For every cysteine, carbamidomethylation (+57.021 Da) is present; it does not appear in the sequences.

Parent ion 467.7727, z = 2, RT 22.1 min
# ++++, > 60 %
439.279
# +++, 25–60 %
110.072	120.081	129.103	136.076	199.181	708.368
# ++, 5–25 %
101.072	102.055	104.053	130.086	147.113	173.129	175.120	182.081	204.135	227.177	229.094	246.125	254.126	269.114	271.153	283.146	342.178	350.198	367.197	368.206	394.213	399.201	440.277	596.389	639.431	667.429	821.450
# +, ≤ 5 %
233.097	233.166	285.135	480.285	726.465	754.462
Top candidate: LINNIYGK [0.99]
Elemental formula: C43H71N11O12
Calculated mass: 933.5284 Da
Precursor error: +2.7 ppm
Matched intensity: 39%
Bond coverage: 6 of 7
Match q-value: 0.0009
Residues the ladder does not order: none
Annotation:
- 129.103: y1-H2O
- 130.086: y1-NH3
- 136.076: imm(Y)
- 147.113: y1
- 199.181: a2
- 204.135: y2
- 227.177: b2
- 342.178: internal INN
- 367.197: y3
- 480.285: y4
- 708.368: y6
- 821.450: y7

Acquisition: Sample conditions: organism: Plasmodium falciparum; strain: NF54; extract: streptavidin pull-down of biotinylated proteins; method: nanoLC-MS/MS Orbitrap Exploris 480 DDA positive mode. Proteolysis was carried out with trypsin. Tandem mass spectra were obtained by HCD.